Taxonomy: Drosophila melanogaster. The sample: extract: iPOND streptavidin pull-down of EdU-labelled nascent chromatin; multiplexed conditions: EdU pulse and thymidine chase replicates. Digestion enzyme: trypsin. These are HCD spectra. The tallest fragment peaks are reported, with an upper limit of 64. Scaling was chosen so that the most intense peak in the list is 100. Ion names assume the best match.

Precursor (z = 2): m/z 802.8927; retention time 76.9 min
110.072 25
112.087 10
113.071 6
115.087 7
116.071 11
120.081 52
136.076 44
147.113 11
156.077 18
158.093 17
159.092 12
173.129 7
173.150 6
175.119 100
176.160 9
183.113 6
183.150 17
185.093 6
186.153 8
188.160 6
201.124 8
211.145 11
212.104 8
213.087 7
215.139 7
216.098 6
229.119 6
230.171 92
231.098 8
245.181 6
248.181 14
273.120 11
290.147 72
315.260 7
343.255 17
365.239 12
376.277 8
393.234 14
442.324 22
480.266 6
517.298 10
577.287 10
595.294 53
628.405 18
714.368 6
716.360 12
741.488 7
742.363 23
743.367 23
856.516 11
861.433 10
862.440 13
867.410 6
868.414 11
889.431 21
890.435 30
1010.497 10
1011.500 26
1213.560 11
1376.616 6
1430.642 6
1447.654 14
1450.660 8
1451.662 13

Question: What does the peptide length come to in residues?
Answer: The peptide has 11 residues.

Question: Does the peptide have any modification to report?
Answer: Yes: a TMT 6/10/11-plex tag on the N-terminus.

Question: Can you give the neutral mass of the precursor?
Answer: 1603.771 Da; that is (m/z − 1.00728) times 2.

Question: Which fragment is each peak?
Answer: 175.119 y1, 290.147 y2, 716.360 y6, 1010.497 y8, 393.234 b1, 480.266 b2, 595.294 b3, 742.363 b4, 889.431 b5, 158.093 y1-17, 273.120 y2-17, 577.287 b3-18, 365.239 a1, 714.368 a4, 861.433 a5, 183.150 internal-PI-28, 211.145 internal-PI, 215.139 internal-IT, 112.087 immonium R-17, 120.081 immonium F, 136.076 immonium Y, 230.171 tag ion

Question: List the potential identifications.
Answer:
  [TMT6plex]-YSDFFPITDDR (0.99)